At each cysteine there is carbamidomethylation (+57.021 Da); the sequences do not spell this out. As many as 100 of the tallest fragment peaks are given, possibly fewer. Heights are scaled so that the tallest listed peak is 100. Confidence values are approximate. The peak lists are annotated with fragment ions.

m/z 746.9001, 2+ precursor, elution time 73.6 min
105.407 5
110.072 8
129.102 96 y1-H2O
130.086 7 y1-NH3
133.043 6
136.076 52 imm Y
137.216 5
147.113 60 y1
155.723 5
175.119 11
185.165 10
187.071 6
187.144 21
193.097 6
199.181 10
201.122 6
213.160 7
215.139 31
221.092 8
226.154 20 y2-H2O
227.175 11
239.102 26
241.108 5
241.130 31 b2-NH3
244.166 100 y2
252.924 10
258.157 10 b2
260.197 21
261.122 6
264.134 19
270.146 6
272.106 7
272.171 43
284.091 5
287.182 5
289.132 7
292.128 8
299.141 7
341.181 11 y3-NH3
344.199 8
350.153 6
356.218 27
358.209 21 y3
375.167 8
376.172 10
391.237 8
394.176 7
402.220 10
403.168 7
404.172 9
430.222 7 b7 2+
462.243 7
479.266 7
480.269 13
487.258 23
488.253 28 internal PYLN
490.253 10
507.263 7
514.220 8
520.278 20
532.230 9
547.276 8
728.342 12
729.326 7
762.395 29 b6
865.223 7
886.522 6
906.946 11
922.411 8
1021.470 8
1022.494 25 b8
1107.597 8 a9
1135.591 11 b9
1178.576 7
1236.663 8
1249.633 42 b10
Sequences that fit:
#1 TRPFPYPYLNPK (99%)
PTMs: none | Mass error: -1.2 ppm | Protein's organism: Nematostella vectensis | Stretches of unproven order: T1-R2, P3-Y6

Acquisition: The sample was obtained from Nematostella vectensis. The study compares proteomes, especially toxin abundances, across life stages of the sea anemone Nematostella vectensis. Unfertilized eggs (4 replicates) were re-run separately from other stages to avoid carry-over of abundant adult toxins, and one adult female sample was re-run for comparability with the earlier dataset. The proteins had been digested by trypsin. The spectra come from Q Exactive, and fragmentation was by HCD.